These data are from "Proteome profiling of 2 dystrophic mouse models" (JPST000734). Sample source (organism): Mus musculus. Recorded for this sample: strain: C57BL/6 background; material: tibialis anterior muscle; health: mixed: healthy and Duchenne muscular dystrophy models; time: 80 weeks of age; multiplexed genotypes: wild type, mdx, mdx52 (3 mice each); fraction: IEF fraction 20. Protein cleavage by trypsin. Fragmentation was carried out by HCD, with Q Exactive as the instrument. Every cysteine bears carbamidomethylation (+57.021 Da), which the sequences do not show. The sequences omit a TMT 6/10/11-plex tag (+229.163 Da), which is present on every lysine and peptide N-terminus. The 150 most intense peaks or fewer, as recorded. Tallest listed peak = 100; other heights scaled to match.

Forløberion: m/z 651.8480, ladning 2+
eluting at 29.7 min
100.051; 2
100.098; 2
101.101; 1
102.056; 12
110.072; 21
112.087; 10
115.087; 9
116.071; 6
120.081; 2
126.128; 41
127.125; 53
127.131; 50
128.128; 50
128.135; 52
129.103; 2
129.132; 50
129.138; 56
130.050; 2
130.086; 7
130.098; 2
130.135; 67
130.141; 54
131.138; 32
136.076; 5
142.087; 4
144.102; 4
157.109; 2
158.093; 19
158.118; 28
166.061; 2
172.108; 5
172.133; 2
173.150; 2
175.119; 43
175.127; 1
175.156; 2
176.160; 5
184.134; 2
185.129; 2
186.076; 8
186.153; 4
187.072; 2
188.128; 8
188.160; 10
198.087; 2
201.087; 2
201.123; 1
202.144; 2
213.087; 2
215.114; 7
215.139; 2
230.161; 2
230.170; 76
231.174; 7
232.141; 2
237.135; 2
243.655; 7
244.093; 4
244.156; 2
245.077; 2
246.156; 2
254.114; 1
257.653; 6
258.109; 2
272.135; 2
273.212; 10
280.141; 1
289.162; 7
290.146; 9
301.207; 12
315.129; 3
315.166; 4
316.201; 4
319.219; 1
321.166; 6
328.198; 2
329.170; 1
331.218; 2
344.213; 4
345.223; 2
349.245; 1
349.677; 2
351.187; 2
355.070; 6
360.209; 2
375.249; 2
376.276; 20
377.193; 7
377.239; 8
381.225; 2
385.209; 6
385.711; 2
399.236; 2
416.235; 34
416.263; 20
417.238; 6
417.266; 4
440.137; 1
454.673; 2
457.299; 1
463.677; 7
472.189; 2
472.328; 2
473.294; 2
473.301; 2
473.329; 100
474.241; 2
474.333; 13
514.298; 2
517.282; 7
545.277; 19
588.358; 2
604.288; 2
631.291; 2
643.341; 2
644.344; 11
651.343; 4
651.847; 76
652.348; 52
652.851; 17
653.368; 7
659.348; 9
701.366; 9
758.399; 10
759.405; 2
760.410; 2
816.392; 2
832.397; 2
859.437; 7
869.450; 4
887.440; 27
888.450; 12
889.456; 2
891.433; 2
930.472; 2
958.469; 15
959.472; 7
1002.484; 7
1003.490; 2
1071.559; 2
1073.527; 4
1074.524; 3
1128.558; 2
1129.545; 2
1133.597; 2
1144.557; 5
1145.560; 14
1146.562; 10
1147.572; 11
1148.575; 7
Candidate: ADEVGGEALGR
Estimated confidence: almost certain, 99%
Close rivals: none
Elemental formula: C51[13C]4H92N15[15N]O20 | Calculated monoisotopic mass: 1301.6778 Da | Precursor error: +2.8 ppm | Share of listed intensity explained: 67% | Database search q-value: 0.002 | Order not fixed by the main ion series: G6-E7
Annotated peaks:
| m/z | ion |
|---|---|
| 102.056 | Imm-E |
| 112.087 | Imm-R-NH3 |
| 126.128 | reporter ion |
| 127.125 | reporter ion |
| 127.131 | reporter ion |
| 128.128 | reporter ion |
| 128.135 | reporter ion |
| 129.132 | reporter ion |
| 129.138 | reporter ion |
| 130.135 | reporter ion |
| 130.141 | reporter ion |
| 131.138 | reporter ion |
| 157.109 | y1-H2O |
| 158.093 | y1-NH3 |
| 175.119 | y1 |
| 215.114 | y2-NH3 |
| 230.170 | whole tag |
| 231.174 | whole tag isotope |
| 232.141 | y2 |
| 244.093 | internal GGE |
| 258.109 | internal GEA |
| 273.212 | a1 |
| 301.207 | b1 |
| 315.129 | internal GGEA |
| 328.198 | y3-NH3 |
| 345.223 | y3 |
| 399.236 | y4-NH3 |
| 416.235 | b2 |
| 416.263 | y4 |
| 417.238 | b2 isotope |
| 417.266 | y4 isotope |
| 517.282 | a3 |
| 545.277 | b3 |
| 643.341 | prec-NH3 2+ |
| 644.344 | b4 |
| 651.847 | prec 2+ |
| 652.348 | prec 2+ isotope |
| 652.851 | prec 2+ 2nd isotope |
| 659.348 | y7 |
| 701.366 | b5 |
| 859.437 | a7 |
| 869.450 | y9-H2O |
| 887.440 | b7 |
| 888.450 | b7 isotope |
| 889.456 | b7 2nd isotope |
| 930.472 | a8 |
| 958.469 | b8 |
| 959.472 | b8 isotope |
| 1002.484 | y10 |
| 1003.490 | y10 isotope |
| 1071.559 | b9 |